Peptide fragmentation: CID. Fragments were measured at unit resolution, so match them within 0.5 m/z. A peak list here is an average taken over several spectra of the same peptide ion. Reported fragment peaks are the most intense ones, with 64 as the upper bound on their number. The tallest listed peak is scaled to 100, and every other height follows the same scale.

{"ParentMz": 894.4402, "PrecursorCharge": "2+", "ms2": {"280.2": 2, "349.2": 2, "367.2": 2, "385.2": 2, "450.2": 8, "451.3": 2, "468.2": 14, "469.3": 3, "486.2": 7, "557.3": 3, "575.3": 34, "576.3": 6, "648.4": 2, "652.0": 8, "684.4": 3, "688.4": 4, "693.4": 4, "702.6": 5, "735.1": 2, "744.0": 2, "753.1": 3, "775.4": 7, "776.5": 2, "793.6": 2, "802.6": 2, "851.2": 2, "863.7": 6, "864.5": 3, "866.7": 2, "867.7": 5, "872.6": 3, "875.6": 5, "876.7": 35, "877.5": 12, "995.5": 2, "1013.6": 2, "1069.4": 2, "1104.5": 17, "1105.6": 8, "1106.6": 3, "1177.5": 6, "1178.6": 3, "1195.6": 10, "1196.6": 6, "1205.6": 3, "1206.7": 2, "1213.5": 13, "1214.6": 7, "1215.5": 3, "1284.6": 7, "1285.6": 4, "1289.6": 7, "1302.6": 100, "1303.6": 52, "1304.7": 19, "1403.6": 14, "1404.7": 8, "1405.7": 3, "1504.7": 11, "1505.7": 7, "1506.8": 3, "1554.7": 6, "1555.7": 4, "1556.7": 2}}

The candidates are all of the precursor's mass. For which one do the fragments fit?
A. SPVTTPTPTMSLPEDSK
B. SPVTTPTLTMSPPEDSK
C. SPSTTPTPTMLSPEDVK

SPVTTPTPTMSLPEDSK, listed as A. Count the b and y ions that match: 20 for A, 17 for B and 2 for C.

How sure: 99%
Identified fragments: 349.2 -> y3, 367.2 -> b4-H2O, 385.2 -> b4, 468.2 -> b5-H2O, 469.3 -> b5-H2O iso1, 486.2 -> b5, 557.3 -> y5-H2O, 575.3 -> y5, 576.3 -> y5 iso1, 652.0 -> y12^2+, 684.4 -> b7, 688.4 -> y6, 775.4 -> y7, 776.5 -> y7 iso1, 802.6 -> y15^2+, 995.5 -> b10-H2O, 1013.6 -> b10, 1104.5 -> y10, 1105.6 -> y10 iso1, 1195.6 -> b12-H2O, 1205.6 -> y11, 1206.7 -> y11 iso1, 1213.5 -> b12, 1214.6 -> b12 iso1, 1284.6 -> y12-H2O, 1302.6 -> y12, 1303.6 -> y12 iso1, 1403.6 -> y13, 1404.7 -> y13 iso1, 1504.7 -> y14, 1505.7 -> y14 iso1, 1554.7 -> b15, 1555.7 -> b15 iso1